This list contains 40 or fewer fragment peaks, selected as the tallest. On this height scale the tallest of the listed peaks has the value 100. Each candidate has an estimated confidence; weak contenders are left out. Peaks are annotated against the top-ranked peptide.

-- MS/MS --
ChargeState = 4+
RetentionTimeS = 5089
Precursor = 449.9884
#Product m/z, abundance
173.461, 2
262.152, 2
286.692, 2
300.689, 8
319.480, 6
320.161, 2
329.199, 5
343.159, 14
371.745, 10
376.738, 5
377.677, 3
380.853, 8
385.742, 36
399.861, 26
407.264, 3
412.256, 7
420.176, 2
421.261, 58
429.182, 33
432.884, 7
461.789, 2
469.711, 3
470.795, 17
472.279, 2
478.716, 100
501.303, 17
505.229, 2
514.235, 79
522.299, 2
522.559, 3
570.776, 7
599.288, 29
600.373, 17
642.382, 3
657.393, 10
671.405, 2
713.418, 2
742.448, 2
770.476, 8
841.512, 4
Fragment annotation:
  320.16 y5²⁺
  377.68 y6²⁺
  429.18 y7²⁺
  478.72 y8²⁺
  319.48 y8³⁺
  514.24 y9²⁺
  343.16 y9³⁺
  570.78 y10²⁺
  380.85 y10³⁺
  599.29 y11²⁺
  399.86 y11³⁺
  432.88 y12³⁺
  501.30 b5
  600.37 b6
  300.69 b6²⁺
  657.39 b7
  329.20 b7²⁺
  770.48 b8
  385.74 b8²⁺
  841.51 b9
  421.26 b9²⁺
  470.80 b10²⁺
  522.30 b11²⁺
  420.18 y7-H2O²⁺
  469.71 y8-H2O²⁺
  505.23 y9-H2O²⁺
  376.74 b8-H2O²⁺
  412.26 b9-H2O²⁺
  461.79 b10-H2O²⁺
Hits:
1. KTTGLVGLAVCDTPHER (very high, 99%)
Mods: none
Calculated mass: 1795.9251 Da
Bonds covered: 8 of 16
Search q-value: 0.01
Taxon: Mus musculus
Neutral mass: 1795.924 Da
Order not fixed by the main ion series: K1-L5, T13-R17

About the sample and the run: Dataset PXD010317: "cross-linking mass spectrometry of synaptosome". The sample is from Mus musculus. Experimental condition: run type: fraction series; strain: C57BL/6; material: hippocampus; extract: synaptosome fraction; treatment: DSSO cross-linking; fraction: SCX fraction 19. Proteins were cut into peptides with trypsin. Acquired on LTQ Orbitrap Elite with CID.